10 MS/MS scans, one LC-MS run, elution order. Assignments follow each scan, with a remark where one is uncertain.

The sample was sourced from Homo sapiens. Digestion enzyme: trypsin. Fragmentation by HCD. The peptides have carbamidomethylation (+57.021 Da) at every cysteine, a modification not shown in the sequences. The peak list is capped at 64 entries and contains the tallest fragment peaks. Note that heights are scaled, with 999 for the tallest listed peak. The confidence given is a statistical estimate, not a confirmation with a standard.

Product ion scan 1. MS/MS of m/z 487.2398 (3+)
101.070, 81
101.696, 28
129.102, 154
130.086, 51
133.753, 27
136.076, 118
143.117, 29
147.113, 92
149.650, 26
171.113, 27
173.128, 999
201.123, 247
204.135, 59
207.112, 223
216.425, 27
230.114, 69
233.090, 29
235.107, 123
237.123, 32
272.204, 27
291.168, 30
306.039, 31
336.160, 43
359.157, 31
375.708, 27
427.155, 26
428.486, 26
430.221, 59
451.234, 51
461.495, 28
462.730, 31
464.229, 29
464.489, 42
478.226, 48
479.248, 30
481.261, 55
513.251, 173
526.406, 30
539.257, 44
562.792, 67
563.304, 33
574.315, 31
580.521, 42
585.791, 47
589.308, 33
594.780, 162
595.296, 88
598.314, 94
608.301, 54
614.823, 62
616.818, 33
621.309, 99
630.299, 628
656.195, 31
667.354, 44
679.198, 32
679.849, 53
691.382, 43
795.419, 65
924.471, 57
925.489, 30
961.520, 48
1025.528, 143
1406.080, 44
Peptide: TVAYTEQKM[+15.9949]TSGK, 99%
Error: -3.3 ppm
Bonds covered: 10 of 12
Species: Homo sapiens
Order taken from the database: T1-V2, M9-T10
Fragment ions:
- imm Q, 101.070
- y(1)-H2O, 129.102
- y(1)-NH3, 130.086
- imm Y, 136.076
- internal-VA-CO, 143.117
- y(1), 147.113
- internal-VA, 171.113
- a(2), 173.128
- b(2), 201.123
- y(2), 204.135
- internal-AY-CO, 207.112
- internal-AY, 235.107
- y(3), 291.168
- internal-TEQ, 359.157
- y(8)++, 462.730
- y(9)++, 513.251
- y(5), 539.257
- y(10)++, 594.780
- y(11)++, 630.299
- y(6), 667.354
- y(7), 795.419

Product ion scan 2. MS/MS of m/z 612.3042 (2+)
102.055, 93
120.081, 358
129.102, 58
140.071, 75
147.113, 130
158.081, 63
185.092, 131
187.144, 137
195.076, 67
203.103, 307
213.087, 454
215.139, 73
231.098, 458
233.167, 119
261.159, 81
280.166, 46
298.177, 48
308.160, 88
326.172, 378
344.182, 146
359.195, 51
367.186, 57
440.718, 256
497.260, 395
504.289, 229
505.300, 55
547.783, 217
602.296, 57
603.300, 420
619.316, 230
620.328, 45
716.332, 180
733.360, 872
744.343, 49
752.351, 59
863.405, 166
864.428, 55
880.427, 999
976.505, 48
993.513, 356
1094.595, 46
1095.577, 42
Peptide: ETLFNDSRNK, 99%
Error: -0.3 ppm
Bonds covered: 8 of 9
Species: Homo sapiens
Order taken from the database: S7-R8
Fragment ions:
- a(1), 102.055
- imm F, 120.081
- y(1)-H2O, 129.102
- y(1), 147.113
- internal-TL-CO, 187.144
- a(2), 203.103
- b(2)-H2O, 213.087
- internal-TL, 215.139
- b(2), 231.098
- y(2), 261.159
- b(3)-H2O, 326.172
- b(3), 344.182
- y(6)++, 367.186
- y(7)++, 440.718
- y(8)++, 497.260
- y(4), 504.289
- y(9)++, 547.783
- y(5)-NH3, 602.296
- precursor-H2O++, 603.300
- y(5), 619.316
- y(6)-NH3, 716.332
- y(6), 733.360
- y(7)-NH3, 863.405
- y(7), 880.427
- y(8), 993.513

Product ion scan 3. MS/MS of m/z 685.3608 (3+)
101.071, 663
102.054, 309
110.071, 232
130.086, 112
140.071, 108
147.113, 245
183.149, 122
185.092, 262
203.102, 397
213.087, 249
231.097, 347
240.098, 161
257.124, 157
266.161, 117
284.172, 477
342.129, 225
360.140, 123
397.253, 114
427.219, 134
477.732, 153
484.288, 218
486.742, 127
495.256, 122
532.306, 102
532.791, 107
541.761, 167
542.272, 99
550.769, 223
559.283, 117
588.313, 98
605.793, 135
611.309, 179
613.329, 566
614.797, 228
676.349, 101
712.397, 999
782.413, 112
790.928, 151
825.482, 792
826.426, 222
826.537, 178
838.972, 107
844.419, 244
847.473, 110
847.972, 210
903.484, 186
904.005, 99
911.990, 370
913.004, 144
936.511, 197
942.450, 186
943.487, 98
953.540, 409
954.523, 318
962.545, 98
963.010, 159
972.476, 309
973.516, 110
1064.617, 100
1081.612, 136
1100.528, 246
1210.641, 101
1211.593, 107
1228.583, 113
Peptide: ETEIRSQQQQLVESLHK as its M+1 isotope, 90%
Bonds covered: 13 of 16
Species: Homo sapiens
Order taken from the database: E1-T2, R5-Q7
Fragment ions:
- imm Q, 101.071
- a(1), 102.054
- imm H, 110.071
- y(1)-NH3, 130.086
- y(1), 147.113
- a(2), 203.102
- b(2)-H2O, 213.087
- b(2), 231.097
- internal-QQ, 257.124
- y(2)-H2O, 266.161
- y(2), 284.172
- b(3)-H2O, 342.129
- b(3), 360.140
- y(3), 397.253
- b(8)-H2O++, 477.732
- y(4), 484.288
- b(8)++, 486.742
- y(9)-NH3++, 532.791
- b(9)-H2O++, 541.761
- b(9)++, 550.769
- b(10)-H2O++, 605.793
- b(5)-H2O, 611.309
- y(5), 613.329
- b(10)++, 614.797
- y(6), 712.397
- y(13)-NH3++, 782.413
- y(13)++, 790.928
- y(7), 825.482
- b(7), 844.419
- y(14)++, 847.473
- y(14)++ isotope, 847.972
- y(15)-NH3++, 903.484
- y(15)++, 911.990
- y(8)-NH3, 936.511
- y(8), 953.540
- b(8), 972.476
- b(9), 1100.528
- b(10), 1228.583

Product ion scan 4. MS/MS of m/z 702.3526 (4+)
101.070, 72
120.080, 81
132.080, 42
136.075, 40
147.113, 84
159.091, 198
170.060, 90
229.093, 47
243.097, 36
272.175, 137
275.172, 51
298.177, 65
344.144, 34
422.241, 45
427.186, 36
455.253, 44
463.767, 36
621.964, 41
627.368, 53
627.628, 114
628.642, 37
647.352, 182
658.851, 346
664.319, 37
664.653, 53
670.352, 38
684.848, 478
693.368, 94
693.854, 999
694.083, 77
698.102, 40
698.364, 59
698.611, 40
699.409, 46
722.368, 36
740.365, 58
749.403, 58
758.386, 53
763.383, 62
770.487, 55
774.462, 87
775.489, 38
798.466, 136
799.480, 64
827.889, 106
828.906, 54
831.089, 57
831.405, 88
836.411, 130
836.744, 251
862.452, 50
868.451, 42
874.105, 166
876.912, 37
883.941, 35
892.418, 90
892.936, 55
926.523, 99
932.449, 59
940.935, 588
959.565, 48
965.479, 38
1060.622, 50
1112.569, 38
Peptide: WLGRVSVQPEESYSHWQRRDYK, 90%
Error: +2.8 ppm
Bonds covered: 8 of 21
Species: Homo sapiens
Order taken from the database: G3-V7, E11-S12, Y13-Y21
Fragment ions:
- imm Q, 101.070
- imm Y, 136.075
- y(1), 147.113
- imm W, 159.091
- a(2), 272.175
- b(8)-NH3++, 455.253
- b(8)++, 463.767
- y(14)+++, 627.628
- b(12)++, 684.848
- precursor-NH3++++, 698.102
- b(7), 798.466
- y(12)++, 827.889
- y(20)+++, 836.411
- y(20)+++ isotope, 836.744
- y(21)+++, 874.105
- y(13)++, 892.418
- b(8), 926.523
- y(14)++, 940.935

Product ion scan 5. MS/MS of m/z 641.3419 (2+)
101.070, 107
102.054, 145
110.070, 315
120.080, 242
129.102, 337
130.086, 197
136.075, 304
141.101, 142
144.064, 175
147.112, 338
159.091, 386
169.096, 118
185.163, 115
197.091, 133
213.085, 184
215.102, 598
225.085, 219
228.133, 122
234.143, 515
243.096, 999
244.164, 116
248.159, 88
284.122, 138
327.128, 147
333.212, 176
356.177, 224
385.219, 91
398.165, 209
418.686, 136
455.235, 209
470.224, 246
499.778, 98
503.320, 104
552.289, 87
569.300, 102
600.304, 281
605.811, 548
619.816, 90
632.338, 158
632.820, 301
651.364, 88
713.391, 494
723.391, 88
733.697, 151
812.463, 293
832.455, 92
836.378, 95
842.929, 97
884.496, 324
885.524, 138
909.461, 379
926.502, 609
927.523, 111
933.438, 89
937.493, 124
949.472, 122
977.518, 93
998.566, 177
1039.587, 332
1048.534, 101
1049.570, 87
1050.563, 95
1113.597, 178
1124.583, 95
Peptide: [+42.0106]-EALNVINTHTK, 99%
Error: -2.5 ppm
Bonds covered: 8 of 10
Species: Homo sapiens
Order taken from the database: E1-A2, N7-T8
Fragment ions:
- imm E, 102.054
- imm H, 110.070
- y(1)-H2O, 129.102
- y(1)-NH3, 130.086
- a(1), 144.064
- y(1), 147.112
- a(2), 215.102
- b(2)-H2O, 225.085
- internal-LN, 228.133
- b(2), 243.096
- y(2), 248.159
- b(3), 356.177
- y(3), 385.219
- y(8)-NH3++, 455.235
- b(4), 470.224
- b(5), 569.300
- y(5), 600.304
- precursor-H2O++, 632.338
- precursor-NH3++, 632.820
- y(6), 713.391
- y(7), 812.463
- y(8)-NH3, 909.461
- y(8), 926.502
- y(9), 1039.587

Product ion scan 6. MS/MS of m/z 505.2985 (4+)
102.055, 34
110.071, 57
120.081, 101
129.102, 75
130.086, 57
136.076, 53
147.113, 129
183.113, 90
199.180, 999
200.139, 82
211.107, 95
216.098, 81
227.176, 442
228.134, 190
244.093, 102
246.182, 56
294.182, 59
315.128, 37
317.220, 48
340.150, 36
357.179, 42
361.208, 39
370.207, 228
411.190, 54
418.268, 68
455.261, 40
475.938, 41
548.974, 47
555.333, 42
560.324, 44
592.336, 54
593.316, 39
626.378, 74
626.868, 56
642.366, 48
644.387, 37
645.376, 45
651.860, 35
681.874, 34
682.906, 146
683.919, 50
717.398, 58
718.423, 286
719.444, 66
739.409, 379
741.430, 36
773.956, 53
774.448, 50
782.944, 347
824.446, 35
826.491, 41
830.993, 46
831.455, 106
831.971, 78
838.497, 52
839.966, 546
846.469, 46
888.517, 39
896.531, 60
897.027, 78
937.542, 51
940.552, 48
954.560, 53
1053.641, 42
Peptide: LLLNEAISRGIVPSHTAVK, 99%
Error: -1.7 ppm
Bonds covered: 12 of 18
Species: Homo sapiens
Order taken from the database: I7-V12
Fragment ions:
- imm E, 102.055
- imm H, 110.071
- y(1)-H2O, 129.102
- y(1)-NH3, 130.086
- y(1), 147.113
- a(2), 199.180
- internal-LN-CO, 200.139
- internal-NE-CO, 216.098
- b(2), 227.176
- internal-LN, 228.134
- internal-NE, 244.093
- y(2), 246.182
- internal-NEA, 315.128
- y(3), 317.220
- internal-LNE, 357.179
- y(7)-H2O++, 361.208
- y(7)++, 370.207
- y(4), 418.268
- y(5), 555.333
- y(16)+++, 560.324
- y(6), 642.366
- y(13)++, 682.906
- y(14)++, 718.423
- y(7), 739.409
- y(15)++, 782.944
- y(16)-NH3++, 831.455
- y(16)++, 839.966

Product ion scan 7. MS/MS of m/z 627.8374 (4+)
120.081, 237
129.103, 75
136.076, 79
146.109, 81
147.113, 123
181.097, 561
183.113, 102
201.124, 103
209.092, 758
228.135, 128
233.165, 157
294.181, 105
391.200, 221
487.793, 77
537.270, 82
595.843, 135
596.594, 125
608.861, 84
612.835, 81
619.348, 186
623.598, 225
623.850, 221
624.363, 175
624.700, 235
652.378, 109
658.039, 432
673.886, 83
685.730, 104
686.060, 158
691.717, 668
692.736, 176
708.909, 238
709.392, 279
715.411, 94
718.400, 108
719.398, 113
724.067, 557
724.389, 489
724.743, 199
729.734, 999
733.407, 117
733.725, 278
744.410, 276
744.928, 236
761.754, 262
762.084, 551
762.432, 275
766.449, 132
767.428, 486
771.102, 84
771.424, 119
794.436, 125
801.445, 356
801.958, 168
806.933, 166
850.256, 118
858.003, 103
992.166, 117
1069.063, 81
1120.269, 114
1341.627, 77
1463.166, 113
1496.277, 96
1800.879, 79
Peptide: [-17.0265]-QPLNTTRINAAEIESRVRELSK, 90%
Error: -10.0 ppm
Bonds covered: 10 of 21
Species: Homo sapiens
Order taken from the database: Q1-P2, R7-I8, A10-E12, I13-E14, S15-S21
Fragment ions:
- y(1)-H2O, 129.103
- y(1), 147.113
- a(2), 181.097
- b(2), 209.092
- a(3), 294.181
- y(8)++, 487.793
- b(5), 537.270
- y(10)++, 608.861
- precursor-NH3++++, 623.598
- precursor-NH3++++ isotope, 623.850
- y(16)+++, 624.363
- y(16)+++ isotope, 624.700
- y(17)+++, 658.039
- y(18)+++, 691.717
- y(19)+++, 729.734
- y(13)++, 744.410
- y(20)+++, 767.428
- y(14)++, 801.445

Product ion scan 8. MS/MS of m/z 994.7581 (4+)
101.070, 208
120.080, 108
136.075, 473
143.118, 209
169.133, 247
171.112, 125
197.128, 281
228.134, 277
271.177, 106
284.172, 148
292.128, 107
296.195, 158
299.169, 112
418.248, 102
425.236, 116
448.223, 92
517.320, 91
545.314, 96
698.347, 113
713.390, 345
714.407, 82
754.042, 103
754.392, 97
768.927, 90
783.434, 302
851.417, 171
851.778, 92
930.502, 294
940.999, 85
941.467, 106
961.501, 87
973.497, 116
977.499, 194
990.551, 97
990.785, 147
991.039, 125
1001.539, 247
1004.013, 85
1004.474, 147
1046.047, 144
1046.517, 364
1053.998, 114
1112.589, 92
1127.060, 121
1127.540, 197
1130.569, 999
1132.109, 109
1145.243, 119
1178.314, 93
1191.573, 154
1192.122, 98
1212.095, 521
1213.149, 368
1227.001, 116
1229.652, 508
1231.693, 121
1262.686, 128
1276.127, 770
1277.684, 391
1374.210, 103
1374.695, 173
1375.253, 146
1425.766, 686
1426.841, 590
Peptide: GLGAFVIDSDHLGHRAYAPGGPAYQPVVEAFGTDILHK, 90%
Error: -0.9 ppm
Bonds covered: 14 of 37
Species: Homo sapiens
Order taken from the database: G1-L2, F5-V6, I7-G21, P22-A23, P26-V27, G32-L36, H37-K38
Fragment ions:
- imm Q, 101.070
- imm F, 120.080
- imm Y, 136.075
- a(2), 143.118
- internal-PV-CO, 169.133
- b(2), 171.112
- internal-PV, 197.128
- b(3), 228.134
- a(4), 271.177
- y(2), 284.172
- internal-YQ, 292.128
- internal-PVV, 296.195
- b(4), 299.169
- internal-PVVE, 425.236
- b(6), 545.314
- y(13)++, 713.390
- b(23)+++, 754.042
- y(7), 783.434
- y(8), 930.502
- y(9), 1001.539
- b(21)++, 1046.517
- y(10), 1130.569
- b(24)++, 1212.095
- y(11), 1229.652
- b(25)++, 1276.127
- y(13), 1425.766

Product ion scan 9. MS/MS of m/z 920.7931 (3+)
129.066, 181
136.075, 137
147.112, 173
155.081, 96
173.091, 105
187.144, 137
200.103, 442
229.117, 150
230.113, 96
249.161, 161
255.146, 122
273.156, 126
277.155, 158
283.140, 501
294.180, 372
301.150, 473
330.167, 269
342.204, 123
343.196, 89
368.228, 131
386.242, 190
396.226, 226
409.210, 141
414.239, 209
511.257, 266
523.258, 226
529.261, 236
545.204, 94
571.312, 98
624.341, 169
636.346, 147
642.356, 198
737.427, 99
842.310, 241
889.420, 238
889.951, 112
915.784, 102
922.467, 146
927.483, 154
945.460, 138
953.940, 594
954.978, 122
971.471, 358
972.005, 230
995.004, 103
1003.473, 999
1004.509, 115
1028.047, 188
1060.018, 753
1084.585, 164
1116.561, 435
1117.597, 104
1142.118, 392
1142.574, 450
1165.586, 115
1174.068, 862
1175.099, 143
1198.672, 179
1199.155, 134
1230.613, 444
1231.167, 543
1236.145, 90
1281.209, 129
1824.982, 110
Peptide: AGATLDLLVENM[+15.9949]GRVNYGAYINDFK, 99%
Error: -0.5 ppm
Bonds covered: 12 of 24
Species: Homo sapiens
Order taken from the database: A1-G2, N11-N22
Fragment ions:
- b(2), 129.066
- imm Y, 136.075
- y(1), 147.112
- internal-AT-H2O, 155.081
- internal-AT, 173.091
- b(3), 200.103
- internal-LD, 229.117
- internal-GAT, 230.113
- a(4), 273.156
- y(2)-NH3, 277.155
- b(4)-H2O, 283.140
- y(2), 294.180
- b(4), 301.150
- internal-TLD, 330.167
- internal-LDL, 342.204
- internal-GATL, 343.196
- a(5), 386.242
- b(5)-H2O, 396.226
- y(3), 409.210
- b(5), 414.239
- b(6)-H2O, 511.257
- b(6), 529.261
- b(7)-H2O, 624.341
- b(8)-H2O, 737.427
- y(15)++, 889.420
- y(16)++, 953.940
- y(17)-CH4SO++, 971.471
- y(17)++, 1003.473
- y(18)++, 1060.018
- y(19)++, 1116.561
- y(20)++, 1174.068
- y(21)++, 1230.613

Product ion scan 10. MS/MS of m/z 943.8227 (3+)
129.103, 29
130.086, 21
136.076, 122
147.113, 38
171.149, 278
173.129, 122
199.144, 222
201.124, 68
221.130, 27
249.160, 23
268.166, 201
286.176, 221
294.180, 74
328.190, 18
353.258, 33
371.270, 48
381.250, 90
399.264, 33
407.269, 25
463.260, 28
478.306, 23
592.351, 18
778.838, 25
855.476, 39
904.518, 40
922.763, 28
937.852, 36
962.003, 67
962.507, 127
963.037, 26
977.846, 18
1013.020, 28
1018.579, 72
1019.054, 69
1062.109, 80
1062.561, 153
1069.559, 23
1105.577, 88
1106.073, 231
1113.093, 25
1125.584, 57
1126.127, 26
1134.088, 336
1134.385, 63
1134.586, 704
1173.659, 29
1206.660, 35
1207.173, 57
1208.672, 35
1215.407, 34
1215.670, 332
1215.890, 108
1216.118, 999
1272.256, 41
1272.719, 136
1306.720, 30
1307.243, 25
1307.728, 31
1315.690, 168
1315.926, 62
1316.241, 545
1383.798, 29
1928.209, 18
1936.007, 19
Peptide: VVSIYGSSIDVELQ[+0.9840]QRAVEYNALFK, 50%; VVSIYGSSIDVELQQ[+0.9840]RAVEYNALFK, 45%
Species: Homo sapiens
Fragment ions (top candidate):
- y(1)-H2O, 129.103
- y(1)-NH3, 130.086
- imm Y, 136.076
- y(1), 147.113
- a(2), 171.149
- internal-SI-CO, 173.129
- b(2), 199.144
- internal-SI, 201.124
- b(3)-H2O, 268.166
- b(3), 286.176
- y(2), 294.180
- internal-IDV, 328.190
- a(4), 371.270
- b(4)-H2O, 381.250
- b(4), 399.264
- y(3), 407.269
- internal-VSIY, 463.260
- y(4), 478.306
- y(5), 592.351
- y(16)++, 962.507
- y(17)++, 1019.054
- y(18)++, 1062.561
- y(19)++, 1106.073
- y(20)-H2O++, 1125.584
- y(20)++, 1134.586
- y(21)++, 1216.118